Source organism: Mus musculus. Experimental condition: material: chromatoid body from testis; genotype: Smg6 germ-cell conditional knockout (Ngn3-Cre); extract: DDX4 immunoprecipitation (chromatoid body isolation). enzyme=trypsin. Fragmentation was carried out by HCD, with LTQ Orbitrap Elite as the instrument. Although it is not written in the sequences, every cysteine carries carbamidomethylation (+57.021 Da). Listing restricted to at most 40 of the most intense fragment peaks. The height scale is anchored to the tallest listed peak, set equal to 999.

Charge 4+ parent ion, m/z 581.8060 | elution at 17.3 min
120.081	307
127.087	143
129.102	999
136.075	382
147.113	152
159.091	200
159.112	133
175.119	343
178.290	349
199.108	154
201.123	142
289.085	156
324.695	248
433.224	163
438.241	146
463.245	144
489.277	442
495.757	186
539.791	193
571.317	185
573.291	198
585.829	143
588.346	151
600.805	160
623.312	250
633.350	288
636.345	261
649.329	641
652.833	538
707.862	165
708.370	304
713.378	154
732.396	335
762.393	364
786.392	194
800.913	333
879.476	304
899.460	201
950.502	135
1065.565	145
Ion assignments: 120.081 = imm F; 136.075 = imm Y; 175.119 = y1; 201.123 = SI internal; 433.224 = y12³⁺; 489.277 = y4; 571.317 = y5-NH3; 588.346 = y5; 600.805 = y11²⁺; 623.312 = b6; 649.329 = y12²⁺; 713.378 = y13²⁺; 732.396 = y7; 879.476 = y8; 899.460 = b8; 950.502 = y9
Sequences that fit:
1. GEHSIVYLKPSYAFGSVGKER (99%)
Error: -0.5 ppm
Matched intensity: 41%
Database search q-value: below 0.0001
Protein match: Peptidyl-prolyl cis-trans isomerase FKBP4 (Fkbp4, P30416)
Position in protein: 214-234
Species: Mus musculus
Observed mass: 2323.195 Da
Order not shown by the fragments: G1-V6, Y7-L8, S11-Y12, G15-S16, G18-E20